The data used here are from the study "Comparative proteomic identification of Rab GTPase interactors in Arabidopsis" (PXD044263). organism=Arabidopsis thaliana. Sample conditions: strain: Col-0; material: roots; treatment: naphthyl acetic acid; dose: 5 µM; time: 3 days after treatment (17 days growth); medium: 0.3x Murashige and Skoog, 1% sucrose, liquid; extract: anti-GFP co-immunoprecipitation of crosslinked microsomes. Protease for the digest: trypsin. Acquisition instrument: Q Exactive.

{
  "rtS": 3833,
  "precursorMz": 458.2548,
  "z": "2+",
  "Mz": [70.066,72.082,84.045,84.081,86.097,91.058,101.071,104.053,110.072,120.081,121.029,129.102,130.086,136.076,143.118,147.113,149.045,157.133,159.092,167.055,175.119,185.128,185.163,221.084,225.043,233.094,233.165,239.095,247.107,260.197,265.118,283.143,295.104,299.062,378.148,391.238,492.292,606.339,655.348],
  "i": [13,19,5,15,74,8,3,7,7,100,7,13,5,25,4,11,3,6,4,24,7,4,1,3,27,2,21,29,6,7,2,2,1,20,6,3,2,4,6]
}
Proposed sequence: FLYTMLK
Confidence: high, 99%
Modified residues: none
Theoretical neutral mass: 914.4936 Da
Precursor mass error: +1.6 ppm
Matched intensity: 59%
Cleavages seen: 4 of 6
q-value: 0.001
Residues whose order the peaks leave open: F1-L2, Y3-T4
Ions assigned:
m/z 120.081: F immonium
m/z 86.097: L/I immonium
m/z 136.076: Y immonium
m/z 233.165: a2+
m/z 84.081: K-NH3 immonium
m/z 129.102: y1-H2O+
m/z 147.113: y1+
m/z 104.053: M immonium
m/z 260.197: y2+
m/z 247.107: internal YT-H2O
m/z 655.348: y5+
m/z 130.086: y1-NH3+
m/z 391.238: y3+
m/z 265.118: internal YT
m/z 233.094: internal TM